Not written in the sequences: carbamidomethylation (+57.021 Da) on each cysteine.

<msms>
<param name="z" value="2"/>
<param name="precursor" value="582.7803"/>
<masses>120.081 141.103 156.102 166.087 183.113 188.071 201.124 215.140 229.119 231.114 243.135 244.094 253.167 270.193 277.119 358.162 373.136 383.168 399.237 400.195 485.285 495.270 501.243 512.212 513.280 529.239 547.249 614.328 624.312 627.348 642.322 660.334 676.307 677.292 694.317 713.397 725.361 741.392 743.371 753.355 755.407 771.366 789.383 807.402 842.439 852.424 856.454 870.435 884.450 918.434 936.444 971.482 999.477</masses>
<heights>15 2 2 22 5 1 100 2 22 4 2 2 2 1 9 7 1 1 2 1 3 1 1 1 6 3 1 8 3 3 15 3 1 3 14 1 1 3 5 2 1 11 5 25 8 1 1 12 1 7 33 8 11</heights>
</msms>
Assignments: Imm-F = 120.08, y1 = 166.09, a2 = 201.12, internal LE-CO = 215.14, b2 = 229.12, internal LE = 243.14, internal NE = 244.09, internal IR = 270.19, y2-H2O = 277.12, b3 = 358.16, internal NEE = 373.14, internal EIR = 399.24, internal RNE = 400.20, internal EIRN = 513.28, internal RNEE = 529.24, b5 = 627.35, y5-H2O = 676.31, y5-NH3 = 677.29, y5 = 694.32, a6 = 713.40, b6 = 741.39, y6 = 807.40, a7 = 842.44, b7-H2O = 852.42, b7 = 870.44, y7-H2O = 918.43, y7 = 936.44, a8 = 971.48, b8 = 999.48
Proposed peptides:
- DLEIRNEEF (confidence 99%)
Mods: none; Chemical formula: C50H77N13O19; Calculated monoisotopic mass: 1163.5459 Da; Intensity explained: 80%; Bonds covered: 7 of 8; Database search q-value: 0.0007; Precursor neutral mass: 1163.546 Da; Order taken from the database: D1-L2

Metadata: The material is from Caenorhabditis elegans. Recorded for this sample: strain: syp-4::ha(ie29); gfp::cosa-1(meIs8); genotype: HA-tagged SYP-4, GFP-tagged COSA-1; material: meiotic nuclei from germline; time: young adult (48 hours after L1); medium: peptone-enriched nematode growth medium with E. coli OP50; treatment: bait: anti-HA antibody (SYP-4::HA); extract: anti-HA immunoprecipitation, in-gel digestion. Enzyme: chymotrypsin.